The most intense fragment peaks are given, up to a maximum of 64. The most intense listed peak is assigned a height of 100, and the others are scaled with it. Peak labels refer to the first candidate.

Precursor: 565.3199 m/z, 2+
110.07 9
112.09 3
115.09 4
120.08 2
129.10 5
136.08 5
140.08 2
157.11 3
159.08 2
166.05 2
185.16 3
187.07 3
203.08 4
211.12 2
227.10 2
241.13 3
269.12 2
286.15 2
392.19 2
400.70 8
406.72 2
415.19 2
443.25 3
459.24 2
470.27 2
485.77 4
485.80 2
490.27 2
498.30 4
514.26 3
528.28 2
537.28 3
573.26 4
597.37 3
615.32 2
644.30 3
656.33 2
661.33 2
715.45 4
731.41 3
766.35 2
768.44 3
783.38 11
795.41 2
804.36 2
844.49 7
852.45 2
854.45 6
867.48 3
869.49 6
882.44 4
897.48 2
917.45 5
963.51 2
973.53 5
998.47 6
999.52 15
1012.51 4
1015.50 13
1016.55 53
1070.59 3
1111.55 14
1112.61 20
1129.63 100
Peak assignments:
- y7, 715.45
- y8, 844.49
- y9, 973.53
- b2, 286.15
- b3, 415.19
- b5, 573.26
- b6, 644.30
- b7^2, 400.70
- b2-NH3, 269.12
- b7-NH3, 783.38
- b7-NH3^2, 392.19
- b8-NH3, 882.44
- p, 1129.63
- imm(R-NH3), 112.09
Suggested sequence: REESAARVVL, probability 90%
Modifications: none | Formula: C47H84N16O16 | Precursor mass error: +0.1 ppm | Intensity explained: 38% | Backbone bonds with an ion: 6 of 9 | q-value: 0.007 | Observed mass: 1128.625 Da

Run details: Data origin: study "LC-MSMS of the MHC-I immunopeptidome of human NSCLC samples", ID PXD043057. The sample material stems from Homo sapiens. Conditions of this sample: material: lung tumor tissue; clinical group: non-small cell lung carcinoma; extract: MHC class I immunoprecipitation (W6/32), eluted peptides. No protease digestion was performed before the peptides were measured. Instrument of acquisition: orbitrap.